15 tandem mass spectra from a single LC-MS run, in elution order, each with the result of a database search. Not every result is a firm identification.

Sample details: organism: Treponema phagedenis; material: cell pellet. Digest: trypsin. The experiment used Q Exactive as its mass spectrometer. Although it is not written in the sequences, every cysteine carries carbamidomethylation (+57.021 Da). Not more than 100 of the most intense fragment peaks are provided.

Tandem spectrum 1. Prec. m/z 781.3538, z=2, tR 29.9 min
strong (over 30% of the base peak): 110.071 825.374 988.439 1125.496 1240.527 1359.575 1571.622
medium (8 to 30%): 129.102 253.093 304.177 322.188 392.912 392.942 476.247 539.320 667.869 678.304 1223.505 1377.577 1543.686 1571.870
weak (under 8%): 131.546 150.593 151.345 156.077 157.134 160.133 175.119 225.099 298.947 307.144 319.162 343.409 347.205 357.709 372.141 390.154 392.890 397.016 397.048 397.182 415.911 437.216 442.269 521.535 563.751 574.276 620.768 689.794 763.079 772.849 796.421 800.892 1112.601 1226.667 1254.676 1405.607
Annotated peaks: 175.119 y(1) +R, 347.205 y(3) +TA, 476.247 y(4) +E, 678.304 y(6) +SD, 825.374 y(7) +F, 988.439 y(8) +Y, 1125.496 y(9) +H, 1240.527 y(10) +N[Deamidated], 620.768 y(10)(2+), 1377.577 y(11) +H, 322.188 b(3) +ALH, 437.216 b(4) +N[Deamidated], 574.276 b(5) +H, 1223.505 y(10)-NH3, 1359.575 y(11)-H2O, 304.177 b(3)-H2O, 157.134 a(2), 772.849 parent-NH3(2+), 225.099 HN[Deamidated]-CO internal, 253.093 HN[Deamidated] internal, 390.154 HN[Deamidated]H internal, 110.071 Imm-H
Candidates, best first: {"ALHN[Deamidated]HYFSDETAR": "high"}
Modified residues: deamidation on N4; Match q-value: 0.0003

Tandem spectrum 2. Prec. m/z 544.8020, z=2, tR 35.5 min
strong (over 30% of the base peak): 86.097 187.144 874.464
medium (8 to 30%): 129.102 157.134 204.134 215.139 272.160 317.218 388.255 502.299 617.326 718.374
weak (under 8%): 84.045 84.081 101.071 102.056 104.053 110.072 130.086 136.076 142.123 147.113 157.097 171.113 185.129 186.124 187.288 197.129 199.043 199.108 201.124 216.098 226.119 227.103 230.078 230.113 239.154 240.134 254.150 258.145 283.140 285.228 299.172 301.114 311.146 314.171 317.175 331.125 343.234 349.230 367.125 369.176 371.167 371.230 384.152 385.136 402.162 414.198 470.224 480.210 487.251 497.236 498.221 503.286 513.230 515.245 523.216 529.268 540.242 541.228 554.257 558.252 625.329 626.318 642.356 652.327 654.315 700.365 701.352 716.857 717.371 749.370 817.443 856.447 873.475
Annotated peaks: 147.113 y(1) +K, 204.134 y(2) +G, 317.218 y(3) +I, 388.255 y(4) +A, 502.299 y(5) +N, 617.326 y(6) +N[Deamidated], 718.374 y(7) +T, 817.443 y(8) +V, 874.464 y(9) +G, 215.139 b(2) +TL, 272.160 b(3) +G, 371.230 b(4) +V, 701.352 b(7) +TN[Deamidated]N, 129.102 y(1)-H2O, 130.086 y(1)-NH3, 186.124 y(2)-H2O, 700.365 y(7)-H2O, 856.447 y(9)-H2O, 197.129 b(2)-H2O, 254.150 b(3)-H2O, 187.144 a(2), 343.234 a(4), 157.097 GV internal, 157.134 AI-CO internal, 171.113 LG internal, 185.129 AI internal, 201.124 VT internal, 230.078 N[Deamidated]N internal, 240.134 GVT-H2O internal, 258.145 GVT internal, 299.172 NAI internal, 301.114 N[Deamidated]NA internal, 331.125 TN[Deamidated]N internal, 402.162 TN[Deamidated]NA internal, 414.198 N[Deamidated]NAI internal, 84.081 Imm-K-NH3, 86.097 Imm-L/I
Candidates, best first: {"TLGVTN[Deamidated]NAIGK": "medium", "TLGVTNN[Deamidated]AIGK": "very low"}
The peaks do not settle the modification site.

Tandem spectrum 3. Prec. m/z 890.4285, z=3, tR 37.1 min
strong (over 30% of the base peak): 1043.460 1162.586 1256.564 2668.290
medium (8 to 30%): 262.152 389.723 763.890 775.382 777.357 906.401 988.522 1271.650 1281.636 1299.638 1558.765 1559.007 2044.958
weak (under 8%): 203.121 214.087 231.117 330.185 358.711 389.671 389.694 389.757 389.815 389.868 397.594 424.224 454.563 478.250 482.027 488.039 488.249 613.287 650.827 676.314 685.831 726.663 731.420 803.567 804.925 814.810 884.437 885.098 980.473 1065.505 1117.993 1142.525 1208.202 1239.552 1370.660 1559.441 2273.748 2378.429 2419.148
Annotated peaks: 262.152 y(2) +SR, 488.249 y(4) +PE, 676.314 y(6) +GM, 777.357 y(7) +T, 906.401 y(8) +E, 1043.460 y(9) +H, 1142.525 y(10) +V, 1256.564 y(11) +N, 731.420 b(6), 988.522 b(9) +AAD, 1162.586 b(11) +SS, 1299.638 b(12) +H, 763.890 b(14)(2+) +IN, 1239.552 y(11)-NH3, 1281.636 b(12)-H2O, 1271.650 a(12), 884.437 parent-NH3(3+), 2668.290 parent
Candidates, best first: {"RYQAVIAADSSHINVHETGMPESR with an M+1 precursor": "medium", "RYQAVIAADSSHIN[Deamidated]VHETGMPESR": "very low"}
The 1 Da shift has two readings: isotope or deamidation.

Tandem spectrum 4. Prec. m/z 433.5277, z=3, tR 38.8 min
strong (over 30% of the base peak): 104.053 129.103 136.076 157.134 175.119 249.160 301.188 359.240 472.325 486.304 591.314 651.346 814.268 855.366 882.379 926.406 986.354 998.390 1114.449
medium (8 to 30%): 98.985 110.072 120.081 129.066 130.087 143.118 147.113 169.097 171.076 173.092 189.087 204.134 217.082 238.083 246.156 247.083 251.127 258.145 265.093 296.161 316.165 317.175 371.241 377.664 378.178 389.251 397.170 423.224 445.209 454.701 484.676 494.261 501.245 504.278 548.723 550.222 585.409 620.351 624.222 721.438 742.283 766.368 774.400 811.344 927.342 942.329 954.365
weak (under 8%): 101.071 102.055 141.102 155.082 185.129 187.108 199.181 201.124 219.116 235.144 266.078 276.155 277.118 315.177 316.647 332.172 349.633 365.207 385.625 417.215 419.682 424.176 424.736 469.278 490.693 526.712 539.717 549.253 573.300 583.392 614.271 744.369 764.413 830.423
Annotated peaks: 147.113 y(1) +K, 204.134 y(2) +G, 301.188 y(3) +P, 1114.449 y(11), 614.271 y(12)(2+) +L, 185.129 b(2) +AL, 744.369 b(8), 998.390 b(10) +TD[Cation:Ca], 129.103 y(1)-H2O, 130.087 y(1)-NH3, 187.108 y(2)-NH3, 548.723 y(11)-H2O(2+), 157.134 a(2)
Candidates, best first: {"ALGTWAGSTDPGK, carrying a calcium ion in place of two protons (+37.947 Da) at an undetermined site": "fairly high"}

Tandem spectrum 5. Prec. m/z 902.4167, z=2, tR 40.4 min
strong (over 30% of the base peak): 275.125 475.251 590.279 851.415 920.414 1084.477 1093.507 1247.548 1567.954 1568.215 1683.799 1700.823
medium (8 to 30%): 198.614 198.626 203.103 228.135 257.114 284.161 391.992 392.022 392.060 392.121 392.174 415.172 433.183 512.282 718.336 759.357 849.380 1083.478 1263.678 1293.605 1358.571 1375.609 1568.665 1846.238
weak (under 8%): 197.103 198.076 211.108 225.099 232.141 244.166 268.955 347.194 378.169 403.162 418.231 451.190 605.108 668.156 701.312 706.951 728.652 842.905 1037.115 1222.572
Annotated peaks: 347.194 y(3) +AEK, 418.231 y(4) +A, 475.251 y(5) +G, 590.279 y(6) +N[Deamidated], 718.336 y(7) +Q, 849.380 y(8) +M, 920.414 y(9) +A, 1083.478 y(10) +Y, 203.103 b(2) +TT, 701.312 y(7)-NH3, 284.161 b(3)-H2O
Candidates, best first: {"TTVQQYYAMQN[Deamidated]GAAEK": "high"}
Modified residues: deamidation on N11; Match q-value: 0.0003

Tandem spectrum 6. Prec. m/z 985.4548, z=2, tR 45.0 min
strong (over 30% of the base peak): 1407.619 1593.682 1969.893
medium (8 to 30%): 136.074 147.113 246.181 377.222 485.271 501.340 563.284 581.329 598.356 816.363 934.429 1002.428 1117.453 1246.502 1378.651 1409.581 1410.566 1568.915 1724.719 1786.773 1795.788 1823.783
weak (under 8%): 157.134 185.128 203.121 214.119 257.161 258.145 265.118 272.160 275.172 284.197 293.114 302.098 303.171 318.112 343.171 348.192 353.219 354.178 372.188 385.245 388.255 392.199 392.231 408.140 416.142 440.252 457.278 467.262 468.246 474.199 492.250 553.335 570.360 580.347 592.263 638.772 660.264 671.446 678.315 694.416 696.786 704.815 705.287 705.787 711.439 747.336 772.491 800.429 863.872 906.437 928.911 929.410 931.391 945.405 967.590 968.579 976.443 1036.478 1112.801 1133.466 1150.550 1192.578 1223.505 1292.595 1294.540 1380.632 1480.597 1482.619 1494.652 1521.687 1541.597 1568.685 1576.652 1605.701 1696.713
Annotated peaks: 147.113 y(1) +K, 246.181 y(2) +V, 377.222 y(3) +M, 492.250 y(4) +D, 563.284 y(5) +A, 678.315 y(6) +D, 1036.478 y(9) +PFN, 1192.578 y(10) +R, 1378.651 y(12) +GE, 747.336 y(13)(2+) +N[Deamidated], 928.911 y(16)(2+) +AYE, 185.128 b(2) +LA, 348.192 b(3) +Y, 592.263 b(5) +EN[Deamidated], 934.429 b(8) +GER, 1292.595 b(11) +PFN, 1407.619 b(12) +D, 1593.682 b(14) +AD, 1724.719 b(15) +M, 1823.783 b(16) +V, 1576.652 b(14)-NH3, 157.134 a(2), 906.437 a(8), 1795.788 a(16), 976.443 parent-H2O(2+), 1969.893 parent, 265.118 YE-CO internal, 293.114 YE internal, 302.098 EN[Deamidated]G internal, 318.112 ADM internal, 343.171 GER internal, 408.140 YEN[Deamidated] internal, 416.142 NDAD internal, 474.199 PFND internal, 660.264 PFNDAD internal, 136.074 Imm-Y
Candidates, best first: {"LAYEN[Deamidated]GERPFNDADMVK": "high"}
Modified residues: deamidation on N5; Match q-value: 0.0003

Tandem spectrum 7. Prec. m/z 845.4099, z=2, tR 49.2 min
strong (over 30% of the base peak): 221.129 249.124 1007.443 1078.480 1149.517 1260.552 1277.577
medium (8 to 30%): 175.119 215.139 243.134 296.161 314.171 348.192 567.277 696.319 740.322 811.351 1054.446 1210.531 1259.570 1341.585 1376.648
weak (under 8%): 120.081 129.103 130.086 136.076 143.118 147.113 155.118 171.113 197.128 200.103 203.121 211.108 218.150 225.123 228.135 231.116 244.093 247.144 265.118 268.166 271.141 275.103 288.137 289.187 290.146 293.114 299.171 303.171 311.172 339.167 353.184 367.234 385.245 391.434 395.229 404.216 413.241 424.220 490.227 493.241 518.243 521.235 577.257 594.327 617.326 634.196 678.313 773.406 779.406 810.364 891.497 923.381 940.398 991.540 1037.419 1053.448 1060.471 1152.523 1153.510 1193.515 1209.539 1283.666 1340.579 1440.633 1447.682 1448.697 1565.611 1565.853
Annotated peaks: 175.119 y(1) +R, 290.146 y(2) +D, 490.227 y(4) +AE, 577.257 y(5) +S, 740.322 y(6) +Y, 1007.443 y(9) +N[Ammonia-loss]GI, 1078.480 y(10) +A, 1149.517 y(11) +A, 1277.577 y(12) +Q, 1376.648 y(13) +V, 1447.682 y(14) +A, 243.134 b(2) +EL, 314.171 b(3) +A, 413.241 b(4) +V, 1060.471 y(10)-H2O, 1259.570 y(12)-H2O, 1260.552 y(12)-NH3, 225.123 b(2)-H2O, 296.161 b(3)-H2O, 395.229 b(4)-H2O, 594.327 b(6)-H2O, 215.139 a(2), 385.245 a(4), 143.118 AV-CO internal, 171.113 AV internal, 200.103 QA internal, 228.135 VQ internal, 271.141 QAA internal, 299.171 AVQ internal, 339.167 AN[Ammonia-loss]GI internal, 136.076 Imm-Y, 1448.697 y(14) isotope
Candidates, best first: {"ELAVQAAN[Ammonia-loss]GIYSAEDR": "low"}

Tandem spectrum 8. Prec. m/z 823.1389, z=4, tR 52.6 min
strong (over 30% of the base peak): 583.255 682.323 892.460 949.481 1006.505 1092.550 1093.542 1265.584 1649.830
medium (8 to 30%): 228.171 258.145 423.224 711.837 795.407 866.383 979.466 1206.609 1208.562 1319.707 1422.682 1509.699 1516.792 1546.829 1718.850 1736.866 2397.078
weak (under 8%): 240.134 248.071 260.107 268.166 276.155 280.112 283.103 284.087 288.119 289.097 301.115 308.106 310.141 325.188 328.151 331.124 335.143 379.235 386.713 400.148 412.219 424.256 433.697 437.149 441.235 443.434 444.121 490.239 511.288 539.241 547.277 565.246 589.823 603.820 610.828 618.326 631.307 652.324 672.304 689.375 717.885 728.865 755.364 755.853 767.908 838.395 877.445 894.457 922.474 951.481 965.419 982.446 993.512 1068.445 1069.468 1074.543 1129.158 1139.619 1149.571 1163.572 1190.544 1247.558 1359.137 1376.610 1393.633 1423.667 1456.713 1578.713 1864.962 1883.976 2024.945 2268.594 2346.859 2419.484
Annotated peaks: no assignments
Candidates, best first: unassigned

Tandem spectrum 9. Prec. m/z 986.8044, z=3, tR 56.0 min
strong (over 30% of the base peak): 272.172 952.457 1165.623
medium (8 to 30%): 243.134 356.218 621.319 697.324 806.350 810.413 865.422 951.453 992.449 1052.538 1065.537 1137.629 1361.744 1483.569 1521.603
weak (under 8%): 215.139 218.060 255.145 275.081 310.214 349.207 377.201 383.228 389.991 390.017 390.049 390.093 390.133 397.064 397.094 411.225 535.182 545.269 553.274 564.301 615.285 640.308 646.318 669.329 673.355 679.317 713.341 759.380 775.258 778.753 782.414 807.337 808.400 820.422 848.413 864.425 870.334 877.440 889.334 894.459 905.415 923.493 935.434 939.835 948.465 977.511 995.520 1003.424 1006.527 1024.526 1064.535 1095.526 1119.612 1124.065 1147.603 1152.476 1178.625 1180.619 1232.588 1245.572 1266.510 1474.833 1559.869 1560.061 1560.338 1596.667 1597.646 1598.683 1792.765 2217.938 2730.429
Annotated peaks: 272.172 y(2) +PR, 545.269 y(5) +SAD, 646.318 y(6) +T, 806.350 y(7) +C, 905.415 y(8) +V, 992.449 y(9) +S, 1152.476 y(10) +C, 1266.510 y(11) +N, 1483.569 y(13) +GC, 1596.667 y(14) +I, 1792.765 y(16) +PV, 243.134 b(2) +LE, 356.218 b(3) +I, 995.520 b(10), 1052.538 b(11) +G, 1165.623 b(12) +I, 1361.744 b(14) +PV, 1474.833 b(15) +I, 255.145 y(2)-NH3, 977.511 b(10)-H2O, 1147.603 b(12)-H2O, 894.459 b(18)-H2O(2+), 215.139 a(2), 1137.629 a(12), 218.060 GC internal, 275.081 CN internal, 310.214 IPV internal
Candidates, best first: {"LEILGSGTSHGIPVIGCNCSVCTSADPR with an M+1 precursor": "high"}
Modified residues: only the fixed ones; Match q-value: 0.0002

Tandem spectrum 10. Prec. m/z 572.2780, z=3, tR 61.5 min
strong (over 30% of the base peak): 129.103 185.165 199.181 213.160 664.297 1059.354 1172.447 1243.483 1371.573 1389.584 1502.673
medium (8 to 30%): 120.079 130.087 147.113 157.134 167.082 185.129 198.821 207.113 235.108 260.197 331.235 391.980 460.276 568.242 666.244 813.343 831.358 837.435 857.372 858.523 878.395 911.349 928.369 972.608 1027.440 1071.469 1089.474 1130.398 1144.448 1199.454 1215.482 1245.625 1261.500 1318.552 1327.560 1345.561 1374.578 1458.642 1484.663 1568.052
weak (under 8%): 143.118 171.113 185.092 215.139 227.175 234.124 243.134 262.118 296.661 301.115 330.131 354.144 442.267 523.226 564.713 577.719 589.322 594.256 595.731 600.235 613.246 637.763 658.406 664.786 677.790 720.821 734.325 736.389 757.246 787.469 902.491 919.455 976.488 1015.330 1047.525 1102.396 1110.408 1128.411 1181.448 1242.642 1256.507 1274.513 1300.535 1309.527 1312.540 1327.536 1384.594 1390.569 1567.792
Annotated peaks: 147.113 y(1) +K, 260.197 y(2) +I, 331.235 y(3) +A, 460.276 y(4) +E, 589.322 y(5) +E, 736.389 y(6) +F, 837.435 y(7) +T, 1089.474 y(9) +VD[Cation:Ca], 1318.552 y(12) +GGD, 1389.584 y(13) +A, 1502.673 y(14) +I, 213.160 b(2) +VI, 878.395 b(9), 1384.594 b(13), 129.103 y(1)-H2O, 130.087 y(1)-NH3, 442.267 y(4)-H2O, 1071.469 y(9)-H2O, 1300.535 y(12)-H2O, 1371.573 y(13)-H2O, 1484.663 y(14)-H2O, 185.165 a(2), 157.134 IA-CO internal, 185.129 IA internal, 199.181 II-CO internal, 227.175 II internal, 301.115 AGGD internal, 330.131 EEA internal, 120.079 Imm-F
Candidates, best first: {"VIIAGGDVDTFEEAIK with a calcium ion in place of two protons (+37.947 Da); the site is not settled": "fairly high"}

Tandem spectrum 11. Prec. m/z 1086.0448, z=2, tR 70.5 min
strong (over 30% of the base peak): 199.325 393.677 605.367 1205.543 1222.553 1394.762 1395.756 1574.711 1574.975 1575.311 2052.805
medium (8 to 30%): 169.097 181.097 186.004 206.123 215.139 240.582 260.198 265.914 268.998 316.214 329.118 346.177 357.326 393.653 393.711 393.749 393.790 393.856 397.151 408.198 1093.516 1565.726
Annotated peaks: 260.198 y(2) +IK, 605.367 y(5) +PTF, 1394.762 y(12), 1093.516 b(9), 1222.553 b(10) +E, 1565.726 b(13) +IET, 1205.543 b(10)-NH3, 346.177 PTF internal, 1395.756 y(12) isotope
Candidates, best first: {"EFFTNHGFLEIETPTFIK with an M+1 precursor": "fairly high"}
Modified residues: none; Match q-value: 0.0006

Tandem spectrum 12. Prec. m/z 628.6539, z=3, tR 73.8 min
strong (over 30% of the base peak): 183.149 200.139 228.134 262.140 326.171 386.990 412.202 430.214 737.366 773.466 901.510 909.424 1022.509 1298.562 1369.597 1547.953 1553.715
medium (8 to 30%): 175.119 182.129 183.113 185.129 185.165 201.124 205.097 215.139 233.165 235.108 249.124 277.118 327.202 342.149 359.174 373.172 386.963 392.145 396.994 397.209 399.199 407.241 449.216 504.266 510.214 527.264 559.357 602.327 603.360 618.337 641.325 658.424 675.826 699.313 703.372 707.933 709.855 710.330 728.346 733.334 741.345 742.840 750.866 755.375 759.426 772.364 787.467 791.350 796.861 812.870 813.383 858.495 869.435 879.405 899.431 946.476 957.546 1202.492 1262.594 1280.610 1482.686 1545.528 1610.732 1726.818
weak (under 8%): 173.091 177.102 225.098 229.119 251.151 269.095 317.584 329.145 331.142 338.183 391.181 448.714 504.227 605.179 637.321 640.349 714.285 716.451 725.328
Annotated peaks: no assignments
Candidates, best first: none found

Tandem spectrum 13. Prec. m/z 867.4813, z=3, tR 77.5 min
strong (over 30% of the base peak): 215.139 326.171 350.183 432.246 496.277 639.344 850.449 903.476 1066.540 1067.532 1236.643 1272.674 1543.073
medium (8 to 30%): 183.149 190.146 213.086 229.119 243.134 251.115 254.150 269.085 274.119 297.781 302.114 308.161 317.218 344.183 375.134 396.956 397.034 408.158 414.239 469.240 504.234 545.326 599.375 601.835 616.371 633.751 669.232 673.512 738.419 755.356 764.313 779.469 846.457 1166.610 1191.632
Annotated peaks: 317.218 y(3) +GIK, 432.246 y(4) +N[Deamidated], 545.326 y(5) +L, 616.371 y(6) +A, 846.457 y(8) +TE, 903.476 y(9) +G, 1066.540 y(10) +Y, 1236.643 y(12) +AV, 243.134 b(2) +EI, 344.183 b(3) +T, 326.171 b(3)-H2O, 496.277 b(5)-H2O, 779.469 b(8)-H2O, 215.139 a(2), 229.119 LN[Deamidated] internal, 469.240 PLSGN internal
Candidates, best first: {"EITIGIVAPLSGNVAVYGTEALN[Deamidated]GIK": "fairly high"}
Modified residues: deamidation on N23; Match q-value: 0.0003

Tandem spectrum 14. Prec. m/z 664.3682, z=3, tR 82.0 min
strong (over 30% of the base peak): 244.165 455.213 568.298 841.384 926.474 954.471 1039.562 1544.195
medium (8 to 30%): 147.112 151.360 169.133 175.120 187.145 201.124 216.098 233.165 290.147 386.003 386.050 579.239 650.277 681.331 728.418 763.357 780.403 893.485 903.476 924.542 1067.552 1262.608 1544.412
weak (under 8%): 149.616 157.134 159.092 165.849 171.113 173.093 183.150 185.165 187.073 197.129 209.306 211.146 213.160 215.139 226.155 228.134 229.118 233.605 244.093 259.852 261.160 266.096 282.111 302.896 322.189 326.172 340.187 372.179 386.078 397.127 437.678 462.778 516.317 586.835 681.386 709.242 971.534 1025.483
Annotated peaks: 147.112 y(1) +K, 244.165 y(2) +P, 728.418 y(6), 924.542 y(8) +PV, 462.778 y(8)(2+), 261.160 b(2) +FL, 841.384 b(7), 954.471 b(8) +L, 1067.552 b(9) +L, 226.155 y(2)-H2O, 233.165 a(2), 926.474 a(8), 1039.562 a(9), 326.172 PVE internal, 372.179 EEI internal, 455.213 PVEE internal, 568.298 PVEEI internal, 681.386 PVEEII internal
Candidates, best first: {"FLFQEPGLLPVEEIIPK + a sodium ion in place of a proton (+21.982 Da) (site open)": "low"}

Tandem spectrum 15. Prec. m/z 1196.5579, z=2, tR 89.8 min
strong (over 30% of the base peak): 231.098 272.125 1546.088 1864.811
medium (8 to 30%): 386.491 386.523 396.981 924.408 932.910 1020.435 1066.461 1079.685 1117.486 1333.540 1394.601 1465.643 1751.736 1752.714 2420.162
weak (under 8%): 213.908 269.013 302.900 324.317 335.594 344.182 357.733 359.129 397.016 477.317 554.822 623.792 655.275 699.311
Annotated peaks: 231.098 y(2) +PD, 344.182 y(3) +I, 272.125 b(3) +DGV, 1066.461 b(9), 1394.601 b(12) +VND, 1465.643 b(13) +A, 1751.736 b(16) +DGN, 1864.811 b(17) +L, 932.910 b(17)(2+)
Candidates, best first: {"DGVFSEFFHVNDADGNLALIPD": "fairly high"}
Modified residues: none; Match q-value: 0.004; Termini: one end was not made by the enzyme